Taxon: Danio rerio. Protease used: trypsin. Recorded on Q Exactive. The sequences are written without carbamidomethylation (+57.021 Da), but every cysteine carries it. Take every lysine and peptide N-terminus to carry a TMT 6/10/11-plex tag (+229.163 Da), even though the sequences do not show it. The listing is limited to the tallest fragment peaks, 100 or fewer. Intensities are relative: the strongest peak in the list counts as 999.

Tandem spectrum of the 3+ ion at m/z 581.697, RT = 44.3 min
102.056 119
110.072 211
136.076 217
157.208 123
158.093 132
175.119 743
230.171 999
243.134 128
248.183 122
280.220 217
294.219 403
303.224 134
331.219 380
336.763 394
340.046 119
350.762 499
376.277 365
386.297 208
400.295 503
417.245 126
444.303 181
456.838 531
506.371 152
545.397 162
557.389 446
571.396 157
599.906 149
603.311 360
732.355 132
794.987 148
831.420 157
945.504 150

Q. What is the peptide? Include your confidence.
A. KLVIVEGELER, 0.99

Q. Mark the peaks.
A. 102.06 (imm. E); 158.09 (y1-17); 175.12 (y1); 230.17 (cleaved tag); 243.13 (int(EL)); 294.22 (b1(2+)); 350.76 (b2(2+)); 400.30 (b3(2+)); 417.25 (y3); 456.84 (b4(2+)); 506.37 (b5(2+)); 603.31 (y5); 732.36 (y6); 831.42 (y7)

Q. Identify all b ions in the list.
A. b1, b2, b3, b4 and b5.